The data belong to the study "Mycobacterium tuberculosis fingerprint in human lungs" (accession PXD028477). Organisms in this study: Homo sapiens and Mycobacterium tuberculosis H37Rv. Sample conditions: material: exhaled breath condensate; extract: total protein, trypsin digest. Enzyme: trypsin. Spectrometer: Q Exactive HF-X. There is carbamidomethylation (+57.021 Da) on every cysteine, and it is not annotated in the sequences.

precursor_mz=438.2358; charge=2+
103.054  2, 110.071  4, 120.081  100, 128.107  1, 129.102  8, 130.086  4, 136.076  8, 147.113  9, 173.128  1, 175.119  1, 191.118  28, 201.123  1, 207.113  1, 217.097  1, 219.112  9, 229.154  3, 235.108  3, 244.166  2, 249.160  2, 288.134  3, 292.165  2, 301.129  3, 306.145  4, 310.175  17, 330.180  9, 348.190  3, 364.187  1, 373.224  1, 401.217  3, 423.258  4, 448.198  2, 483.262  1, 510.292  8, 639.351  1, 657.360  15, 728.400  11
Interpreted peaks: y1 at 147.113 | y2 at 310.175 | y3 at 423.258 | y4 at 510.292 | y5 at 657.360 | y6 at 728.400 | b2 at 219.112 | y1-H2O at 129.102 | y1-NH3 at 130.086 | y2-H2O at 292.165 | y5-H2O at 639.351 | a2 at 191.118 | internal-SL-CO at 173.128 | internal-SL at 201.123 | internal-FS-CO at 207.113 | internal-FS-H2O at 217.097 | internal-FS at 235.108 | internal-AFS-H2O at 288.134 | internal-AFS at 306.145 | internal-FSL-H2O at 330.180 | internal-FSL at 348.190 | internal-SLY at 364.187 | F immonium at 120.081 | Y immonium at 136.076
Sequence: FAFSLYK [very high, 99%]
Chemical formula: C45H62N8O10
Theoretical neutral mass: 874.4589 Da
Matched intensity: 91%
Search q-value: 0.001
Residues whose order the peaks leave open: none